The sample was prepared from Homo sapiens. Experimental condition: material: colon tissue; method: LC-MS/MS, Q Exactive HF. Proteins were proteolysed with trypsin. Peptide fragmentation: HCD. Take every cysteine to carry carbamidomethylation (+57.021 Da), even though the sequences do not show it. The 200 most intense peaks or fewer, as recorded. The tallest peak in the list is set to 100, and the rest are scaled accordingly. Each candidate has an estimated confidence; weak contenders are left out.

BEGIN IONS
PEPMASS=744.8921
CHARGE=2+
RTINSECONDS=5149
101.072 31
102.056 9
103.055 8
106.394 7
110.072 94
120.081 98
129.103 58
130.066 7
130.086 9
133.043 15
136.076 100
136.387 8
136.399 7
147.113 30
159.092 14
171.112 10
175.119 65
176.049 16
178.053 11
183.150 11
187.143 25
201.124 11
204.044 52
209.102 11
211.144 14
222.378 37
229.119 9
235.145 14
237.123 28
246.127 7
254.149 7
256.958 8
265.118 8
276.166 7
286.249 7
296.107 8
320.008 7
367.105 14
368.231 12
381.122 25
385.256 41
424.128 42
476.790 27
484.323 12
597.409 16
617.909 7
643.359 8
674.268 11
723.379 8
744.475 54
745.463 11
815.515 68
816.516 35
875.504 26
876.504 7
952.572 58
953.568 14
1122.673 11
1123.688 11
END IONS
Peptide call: [Carbamyl]-CYGLHAFIVPIR [very strong]
PTMs: carbamylation on the N-terminus
Formula: C69H105N19O16S
Matched intensity: 61%
Source protein: Peroxisomal acyl-coenzyme A oxidase 1 (ACOX1, Q15067)
Taxon: Homo sapiens
Precursor neutral mass: 1487.770 Da
Order not fixed by the main ion series: A6-F7, P10-I11
Fragment matches: 175.119 y1+, 385.256 y3+, 484.323 y4+, 597.409 y5+, 815.515 y7+, 952.572 y8+, 476.790 y8++, 1122.673 y10+, 204.044 b1+, 367.105 b2+, 424.128 b3+, 674.268 b5+, 368.231 y3-NH3+, 176.049 a1+, 171.112 internal GL, 183.150 internal PI-CO, 209.102 internal HA, 211.144 internal PI, 110.072 imm. H, 120.081 imm. F, 133.043 imm. C(cam), 136.076 imm. Y, 816.516 y7+ isotope, 953.568 y8+ isotope